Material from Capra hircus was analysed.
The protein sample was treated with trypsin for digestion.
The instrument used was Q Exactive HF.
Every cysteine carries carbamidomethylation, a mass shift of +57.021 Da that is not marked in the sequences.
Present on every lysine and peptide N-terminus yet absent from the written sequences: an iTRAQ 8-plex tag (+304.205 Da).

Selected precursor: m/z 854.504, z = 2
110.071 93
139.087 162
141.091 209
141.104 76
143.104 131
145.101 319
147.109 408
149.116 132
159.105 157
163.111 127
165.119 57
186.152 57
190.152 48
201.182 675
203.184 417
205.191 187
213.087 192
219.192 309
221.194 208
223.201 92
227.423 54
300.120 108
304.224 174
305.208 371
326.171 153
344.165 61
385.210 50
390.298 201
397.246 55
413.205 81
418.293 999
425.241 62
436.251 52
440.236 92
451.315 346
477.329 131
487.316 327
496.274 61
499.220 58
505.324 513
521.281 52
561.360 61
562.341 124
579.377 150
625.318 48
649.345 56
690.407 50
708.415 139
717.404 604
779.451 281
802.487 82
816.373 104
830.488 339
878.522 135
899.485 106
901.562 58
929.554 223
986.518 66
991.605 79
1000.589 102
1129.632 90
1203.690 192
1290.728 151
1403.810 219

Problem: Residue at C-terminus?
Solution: Lysine [K].

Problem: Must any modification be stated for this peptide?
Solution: No, nothing to report.

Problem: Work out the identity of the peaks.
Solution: 213.09 is int. PD | 300.12 is int. SPD | 305.21 is intact tag | 326.17 is int. PDI | 390.30 is a1+ | 418.29 is b1+ | 451.32 is y1+ | 477.33 is a2+ | 487.32 is b2-H2O+ | 496.27 is int. PDIVA | 505.32 is b2+ | 561.36 is y2-H2O+ | 562.34 is y2-NH3+ | 579.38 is y2+ | 625.32 is int. PDIVAE | 690.41 is y3-H2O+ | 708.42 is y3+ | 717.40 is b4+ | 779.45 is y4+ | 802.49 is a5+ | 830.49 is b5+ | 878.52 is y5+ | 901.56 is a6+ | 929.55 is b6+ | 991.61 is y6+ | 1000.59 is b7+ | 1129.63 is b8+ | 1203.69 is y8+ | 1290.73 is y9+

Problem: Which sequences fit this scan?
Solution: LSPDIVAEQK (99%)

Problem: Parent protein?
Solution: NAD(P)H dehydrogenase [quinone] 1 (A0A8C2S617), residues 112 to 121 (other genes whose proteins hold it: 1).

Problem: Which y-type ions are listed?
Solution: y1, y2, y3, y4, y5, y6, y8 and y9.

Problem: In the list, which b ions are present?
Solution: b1, b2, b4, b5, b6, b7 and b8.

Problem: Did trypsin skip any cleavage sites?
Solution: It has none.